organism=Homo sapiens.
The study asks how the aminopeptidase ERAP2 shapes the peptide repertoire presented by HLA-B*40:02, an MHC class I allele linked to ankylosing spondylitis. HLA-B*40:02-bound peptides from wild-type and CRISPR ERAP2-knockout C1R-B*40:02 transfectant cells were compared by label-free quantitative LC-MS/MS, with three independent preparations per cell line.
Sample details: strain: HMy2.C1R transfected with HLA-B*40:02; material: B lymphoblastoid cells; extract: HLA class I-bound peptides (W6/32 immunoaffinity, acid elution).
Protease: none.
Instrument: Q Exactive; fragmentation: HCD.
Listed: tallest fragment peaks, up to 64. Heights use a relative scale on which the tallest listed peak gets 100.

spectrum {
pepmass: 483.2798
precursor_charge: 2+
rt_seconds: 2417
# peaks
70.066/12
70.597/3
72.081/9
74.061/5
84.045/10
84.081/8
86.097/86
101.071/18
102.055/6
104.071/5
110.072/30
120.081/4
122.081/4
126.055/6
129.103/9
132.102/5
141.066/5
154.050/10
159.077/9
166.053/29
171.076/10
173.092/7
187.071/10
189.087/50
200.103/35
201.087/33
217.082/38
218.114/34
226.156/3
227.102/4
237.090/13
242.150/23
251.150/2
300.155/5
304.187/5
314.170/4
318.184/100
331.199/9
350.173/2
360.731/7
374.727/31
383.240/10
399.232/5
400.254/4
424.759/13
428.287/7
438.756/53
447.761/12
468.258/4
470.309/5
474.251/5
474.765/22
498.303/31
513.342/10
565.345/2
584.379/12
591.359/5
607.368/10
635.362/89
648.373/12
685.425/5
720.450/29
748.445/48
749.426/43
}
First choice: REIVHIQA (0.50); else REIVHLQA (0.50)
Matched peaks (top candidate): imm. V (72.081), imm. E-H2O (84.045), imm. L/I (86.097), imm. Q (101.071), imm. E (102.055), imm. H (110.072), y2-H2O (200.103), y2-NH3 (201.087), y2 (218.114), int(IQ) (242.150), int(HI) (251.150), y3-NH3 (314.170), b5++ (318.184), y3 (331.199), b6++ (374.727), b3 (399.232), b7++ (438.756), y4 (468.258), a4 (470.309), parent-NH3++ (474.765), b4 (498.303), a5 (607.368), b5 (635.362), a6 (720.450), b6 (748.445)